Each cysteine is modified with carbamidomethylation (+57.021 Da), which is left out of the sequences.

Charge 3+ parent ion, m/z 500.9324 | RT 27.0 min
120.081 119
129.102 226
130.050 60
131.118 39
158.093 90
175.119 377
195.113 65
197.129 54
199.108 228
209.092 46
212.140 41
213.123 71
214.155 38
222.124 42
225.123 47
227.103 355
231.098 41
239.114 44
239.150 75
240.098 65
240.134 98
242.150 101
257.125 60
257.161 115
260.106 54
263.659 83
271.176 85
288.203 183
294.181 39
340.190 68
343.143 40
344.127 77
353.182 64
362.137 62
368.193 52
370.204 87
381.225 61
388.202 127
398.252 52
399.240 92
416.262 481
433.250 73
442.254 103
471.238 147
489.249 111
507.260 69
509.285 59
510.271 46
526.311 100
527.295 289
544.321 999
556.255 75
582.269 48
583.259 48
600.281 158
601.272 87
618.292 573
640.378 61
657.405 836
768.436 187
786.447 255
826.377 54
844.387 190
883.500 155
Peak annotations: 175.119 (y1) | 288.203 (y2) | 416.262 (y3) | 544.321 (y4) | 657.405 (y5) | 786.447 (y6) | 883.500 (y7) | 442.254 (y7 2+) | 257.161 (b2) | 388.202 (b3) | 489.249 (b4) | 618.292 (b5) | 844.387 (b7) | 158.093 (y1-NH3) | 271.176 (y2-NH3) | 398.252 (y3-H2O) | 399.240 (y3-NH3) | 526.311 (y4-H2O) | 527.295 (y4-NH3) | 640.378 (y5-NH3) | 768.436 (y6-H2O) | 433.250 (y7-H2O 2+) | 239.150 (b2-H2O) | 240.134 (b2-NH3) | 120.081 (b2-H2O 2+) | 471.238 (b4-H2O) | 600.281 (b5-H2O) | 601.272 (b5-NH3) | 826.377 (b7-H2O) | 199.108 (internal-EP-CO) | 209.092 (internal-EP-H2O) | 214.155 (internal-LQ-CO) | 227.103 (internal-EP) | 231.098 (internal-TE) | 242.150 (internal-LQ) | 257.125 (internal-QQ) | 260.106 (internal-QM) | 340.190 (internal-PEL) | 344.127 (internal-MTE-H2O) | 362.137 (internal-MTE)
Likeliest peptide: KQMTEPELQQLR
Conf.: 99%
Modifications: none
Calculated mass: 1499.7766 Da
Share of listed intensity explained: 83%
Neutral mass: 1499.775 Da

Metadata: Sample details: run type: standard. The experiment used HCD for fragmentation. No biological sample was used; the peptides were synthesised.